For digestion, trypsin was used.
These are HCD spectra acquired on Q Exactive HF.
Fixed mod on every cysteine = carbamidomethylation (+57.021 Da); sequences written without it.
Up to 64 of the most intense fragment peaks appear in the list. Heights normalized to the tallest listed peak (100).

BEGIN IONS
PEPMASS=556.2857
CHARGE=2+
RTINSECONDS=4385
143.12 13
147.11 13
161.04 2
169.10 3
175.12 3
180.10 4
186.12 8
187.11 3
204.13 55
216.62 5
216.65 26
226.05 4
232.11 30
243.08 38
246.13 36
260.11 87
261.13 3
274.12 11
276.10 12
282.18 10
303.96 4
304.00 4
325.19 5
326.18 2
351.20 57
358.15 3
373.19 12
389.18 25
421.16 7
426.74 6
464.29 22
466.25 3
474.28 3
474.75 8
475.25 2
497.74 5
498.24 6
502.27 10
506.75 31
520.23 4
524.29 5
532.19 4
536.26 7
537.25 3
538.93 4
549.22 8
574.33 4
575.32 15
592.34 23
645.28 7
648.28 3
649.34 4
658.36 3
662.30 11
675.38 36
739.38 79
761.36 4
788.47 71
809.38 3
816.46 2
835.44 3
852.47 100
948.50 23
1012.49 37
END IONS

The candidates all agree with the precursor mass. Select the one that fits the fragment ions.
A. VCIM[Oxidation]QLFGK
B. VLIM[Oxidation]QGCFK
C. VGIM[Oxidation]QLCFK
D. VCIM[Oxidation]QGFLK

A, sequence VCIM[Oxidation]QLFGK. Matched b and y fragment ions: 15 for A, 4 for B, 4 for C and 12 for D.

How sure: confident
Explained peaks: y7 at 852.47; b2 at 260.11; y6 at 739.38; y7-CH4SO at 788.47; y3 at 351.20; y2 at 204.13; y8 at 1012.49; y6-CH4SO at 675.38; int. CI-CO at 246.13; y8²⁺ at 506.75; a2 at 232.11; int. IM[Oxidation]Q at 389.18; y5 at 592.34; y8-CH4SO at 948.50; y4 at 464.29; y5-NH3 at 575.32; y1 at 147.11; b3 at 373.19; int. M[Oxidation]Q at 276.10; int. CI at 274.12; int. IM[Oxidation]QL at 502.27; int. CIM[Oxidation]Q at 549.22; y2-H2O at 186.12; y8-CH4SO²⁺ at 474.75; int. M[Oxidation]QLF at 536.26; int. CIM[Oxidation] at 421.16; y7²⁺ at 426.74; y8-NH3²⁺ at 498.24; prec-CH4SO²⁺ at 524.29; b4 at 520.23; b6 at 761.36; b5 at 648.28; y2-NH3 at 187.11; y7-NH3 at 835.44; int. IM[Oxidation] at 261.13